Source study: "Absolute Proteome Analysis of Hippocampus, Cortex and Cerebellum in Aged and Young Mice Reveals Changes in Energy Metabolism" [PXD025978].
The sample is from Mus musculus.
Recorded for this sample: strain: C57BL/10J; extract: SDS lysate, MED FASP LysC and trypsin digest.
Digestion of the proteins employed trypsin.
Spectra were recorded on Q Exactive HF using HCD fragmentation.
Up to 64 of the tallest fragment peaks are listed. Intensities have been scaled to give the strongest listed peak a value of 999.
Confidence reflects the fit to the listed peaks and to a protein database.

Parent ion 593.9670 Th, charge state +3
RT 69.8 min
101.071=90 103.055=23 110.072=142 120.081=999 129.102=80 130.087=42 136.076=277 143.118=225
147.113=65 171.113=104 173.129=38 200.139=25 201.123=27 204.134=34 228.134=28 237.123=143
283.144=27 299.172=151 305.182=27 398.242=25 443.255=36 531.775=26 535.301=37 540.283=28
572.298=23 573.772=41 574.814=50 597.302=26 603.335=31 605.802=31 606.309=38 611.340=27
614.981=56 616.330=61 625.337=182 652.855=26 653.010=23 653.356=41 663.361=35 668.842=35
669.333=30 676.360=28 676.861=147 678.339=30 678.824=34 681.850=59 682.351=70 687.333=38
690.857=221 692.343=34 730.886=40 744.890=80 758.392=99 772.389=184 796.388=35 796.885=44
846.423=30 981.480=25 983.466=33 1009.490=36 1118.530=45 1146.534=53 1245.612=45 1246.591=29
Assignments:
ion	m/z
y2	237.123
y10	1245.612
b2	171.113
b3	299.172
b4	398.242
b5	535.301
b6	663.361
b10++	574.814
b11++	625.337
b12++	690.857
b13++	772.389
y13-H2O++	796.388
y13-NH3++	796.885
y14-NH3++	846.423
b11-H2O++	616.330
b12-H2O++	681.850
b12-NH3++	682.351
a2	143.118
VQ-CO internal	200.139
VQ internal	228.134
Q immonium	101.071
H immonium	110.072
F immonium	120.081
Y immonium	136.076
Best candidate: AVQVHQDTLRTMYFA
How sure: 99%
Other possibilities: none found
PTMs: none
Theoretical neutral mass: 1778.8774 Da
Mass error: +1.0 ppm
Bond coverage: 9 of 14
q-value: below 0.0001